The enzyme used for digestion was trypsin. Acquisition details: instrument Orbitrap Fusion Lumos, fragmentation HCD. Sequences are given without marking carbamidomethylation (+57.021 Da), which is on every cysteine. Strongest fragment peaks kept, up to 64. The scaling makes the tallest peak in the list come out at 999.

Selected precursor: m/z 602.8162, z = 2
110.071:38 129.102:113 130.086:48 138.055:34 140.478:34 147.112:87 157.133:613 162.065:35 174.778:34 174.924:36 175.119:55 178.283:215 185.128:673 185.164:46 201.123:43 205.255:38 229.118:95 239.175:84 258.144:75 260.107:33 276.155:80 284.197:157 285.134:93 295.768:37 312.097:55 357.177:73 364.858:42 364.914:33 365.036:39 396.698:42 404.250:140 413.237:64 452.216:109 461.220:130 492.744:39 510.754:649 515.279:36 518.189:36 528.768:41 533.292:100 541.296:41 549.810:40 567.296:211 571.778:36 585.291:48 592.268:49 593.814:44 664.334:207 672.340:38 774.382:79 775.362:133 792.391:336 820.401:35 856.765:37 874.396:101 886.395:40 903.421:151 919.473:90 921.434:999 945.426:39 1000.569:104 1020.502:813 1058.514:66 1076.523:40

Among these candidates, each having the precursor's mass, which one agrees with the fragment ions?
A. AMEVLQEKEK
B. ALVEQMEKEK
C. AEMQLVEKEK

B

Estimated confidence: firm
Matched peaks: 129.102: y1-H2O | 130.086: y1-NH3 | 147.112: y1 | 157.133: a2 | 185.128: b2 | 201.123: internal-VE-CO | 229.118: internal-VE | 258.144: y2-H2O | 260.107: internal-QM | 276.155: y2 | 284.197: b3 | 357.177: internal-VEQ | 396.698: y6^2 | 404.250: y3 | 413.237: b4 | 452.216: y7-H2O^2 | 461.220: y7^2 | 510.754: y8^2 | 515.279: y4-H2O | 518.189: internal-EQME | 533.292: y4 | 541.296: b5 | 567.296: y9^2 | 593.814: p-H2O^2 | 664.334: y5 | 672.340: b6 | 774.382: y6-H2O | 775.362: y6-NH3 | 792.391: y6 | 903.421: y7-H2O | 921.434: y7 | 1020.502: y8 | 1058.514: b9